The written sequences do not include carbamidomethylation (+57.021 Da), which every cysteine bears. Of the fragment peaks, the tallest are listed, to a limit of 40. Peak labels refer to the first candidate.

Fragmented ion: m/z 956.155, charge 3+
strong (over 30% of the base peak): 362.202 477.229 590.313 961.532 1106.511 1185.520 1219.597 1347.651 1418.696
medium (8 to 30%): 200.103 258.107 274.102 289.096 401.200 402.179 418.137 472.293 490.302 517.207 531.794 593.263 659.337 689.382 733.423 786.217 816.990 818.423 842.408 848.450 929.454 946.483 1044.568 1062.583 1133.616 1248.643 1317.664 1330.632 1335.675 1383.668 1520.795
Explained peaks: 362.202 y4, 477.229 y5 +D, 590.313 y6 +L, 689.382 y7 +V, 818.423 y8 +E, 946.483 y9 +Q, 1106.511 y10 +C, 1219.597 y11 +L, 1347.651 y12 +Q, 1418.696 y13 +A, 490.302 b4, 733.423 b7 +TAA, 848.450 b8 +D, 961.532 b9 +L, 1062.583 b10 +T, 531.794 b10++, 1133.616 b11 +A, 1248.643 b12 +D, 1335.675 b13 +S, 401.200 y8-NH3++, 929.454 y9-NH3, 1330.632 y12-NH3, 472.293 b4-H2O, 1044.568 b10-H2O, 1317.664 b13-H2O, 659.337 b13-H2O++, 200.103 AQ internal, 258.107 QE internal, 274.102 ADS internal, 289.096 CQ internal, 402.179 QLC internal, 418.137 CQE internal, 517.207 CQEV internal
First choice: KFTITAADLTADSLAQLCQEVLDGSAK
Reliability: 0.99
Modifications: only the fixed ones
Formula: C123H204N32O44S
Calculated mass: 2865.4430 Da
Explained intensity: 84%
Bonds covered: 18 of 26
Order not shown by the fragments: K1-I4, T5-A7, G24-K27

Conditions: Derived from Sparus aurata. Sample conditions: material: liver; trial: net handling; time: 45 days. Proteins were subjected to digestion with trypsin. MS used: Q Exactive.